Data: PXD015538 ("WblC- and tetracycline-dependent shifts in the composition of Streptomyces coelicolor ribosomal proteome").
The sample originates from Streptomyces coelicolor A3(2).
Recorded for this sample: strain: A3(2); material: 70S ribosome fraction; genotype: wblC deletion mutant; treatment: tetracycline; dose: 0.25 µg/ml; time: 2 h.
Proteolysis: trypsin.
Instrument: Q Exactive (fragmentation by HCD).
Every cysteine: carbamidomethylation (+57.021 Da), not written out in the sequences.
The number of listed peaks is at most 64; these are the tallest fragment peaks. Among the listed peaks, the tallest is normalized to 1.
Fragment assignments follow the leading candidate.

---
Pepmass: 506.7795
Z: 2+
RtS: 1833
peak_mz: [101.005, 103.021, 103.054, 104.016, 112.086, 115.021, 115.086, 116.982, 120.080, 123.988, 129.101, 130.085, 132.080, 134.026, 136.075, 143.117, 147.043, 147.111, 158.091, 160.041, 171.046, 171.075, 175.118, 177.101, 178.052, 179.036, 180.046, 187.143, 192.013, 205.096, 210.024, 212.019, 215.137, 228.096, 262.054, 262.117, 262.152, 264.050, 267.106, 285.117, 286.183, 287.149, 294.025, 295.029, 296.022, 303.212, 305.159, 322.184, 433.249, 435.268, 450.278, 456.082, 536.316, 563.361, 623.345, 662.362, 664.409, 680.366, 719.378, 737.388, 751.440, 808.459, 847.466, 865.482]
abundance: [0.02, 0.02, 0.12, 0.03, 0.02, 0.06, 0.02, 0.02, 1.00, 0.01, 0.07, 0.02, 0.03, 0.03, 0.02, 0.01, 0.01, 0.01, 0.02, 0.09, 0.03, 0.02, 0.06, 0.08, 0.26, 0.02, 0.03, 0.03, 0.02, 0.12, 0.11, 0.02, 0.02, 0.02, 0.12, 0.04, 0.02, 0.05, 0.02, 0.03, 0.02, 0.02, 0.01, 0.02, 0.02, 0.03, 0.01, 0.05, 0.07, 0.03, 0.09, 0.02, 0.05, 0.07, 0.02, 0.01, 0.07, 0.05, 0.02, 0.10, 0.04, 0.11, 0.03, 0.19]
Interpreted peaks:
147.111: y1 +K
303.212: y2 +R
450.278: y3 +F
563.361: y4 +I
664.409: y5 +T
751.440: y6 +S
808.459: y7 +G
865.482: y8 +G
433.249: y8^2
205.096: b2 +FG
262.117: b3 +G
129.101: y1-18
130.085: y1-17
286.183: y2-17
847.466: y8-18
177.101: a2
187.143: int. TI-28
215.137: int. TI
112.086: imm(R-17)
120.080: imm(F)
Rank 1: FGGSTIFRK (high, 99%)
Calculated monoisotopic mass: 1011.5502 Da
Share of listed intensity explained: 55%
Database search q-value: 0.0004
Protein match: Exopolysaccharide phosphotransferase SCO2594 (SCO2594, Q9L1I2)
Position in protein: 466-474
Organism: Streptomyces coelicolor